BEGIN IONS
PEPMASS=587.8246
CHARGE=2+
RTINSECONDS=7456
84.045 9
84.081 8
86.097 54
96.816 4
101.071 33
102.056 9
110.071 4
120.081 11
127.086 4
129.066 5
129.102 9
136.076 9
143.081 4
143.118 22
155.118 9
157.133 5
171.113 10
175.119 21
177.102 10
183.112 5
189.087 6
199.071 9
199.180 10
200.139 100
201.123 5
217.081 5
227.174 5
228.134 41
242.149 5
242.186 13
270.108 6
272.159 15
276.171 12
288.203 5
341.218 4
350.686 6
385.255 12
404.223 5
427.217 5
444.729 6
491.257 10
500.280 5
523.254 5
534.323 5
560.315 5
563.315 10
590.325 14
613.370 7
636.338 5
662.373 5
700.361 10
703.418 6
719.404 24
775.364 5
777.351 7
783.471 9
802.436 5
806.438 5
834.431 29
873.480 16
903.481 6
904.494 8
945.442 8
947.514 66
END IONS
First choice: [+57.0215]-AVLDGVSLSTR
Reliability: likely, 80%
Matched peaks: y1 +R at 175.12, y5 at 563.32, y7 +GV at 719.40, y8 +D at 834.43, y9 +L at 947.51, b1 +[+57.0215]-A at 129.07, b2 +V at 228.13, b3 +L at 341.22, a1 at 101.07, a2 at 200.14, int SL-H2O at 183.11, int ST at 189.09, int SL at 201.12, L/I immonium at 86.10

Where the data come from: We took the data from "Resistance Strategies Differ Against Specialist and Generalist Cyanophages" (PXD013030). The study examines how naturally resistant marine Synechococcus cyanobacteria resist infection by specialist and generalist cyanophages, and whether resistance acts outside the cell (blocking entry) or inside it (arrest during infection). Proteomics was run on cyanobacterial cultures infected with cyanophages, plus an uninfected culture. Protease used: trypsin. Spectra were acquired by HCD fragmentation; the instrument was Q Exactive.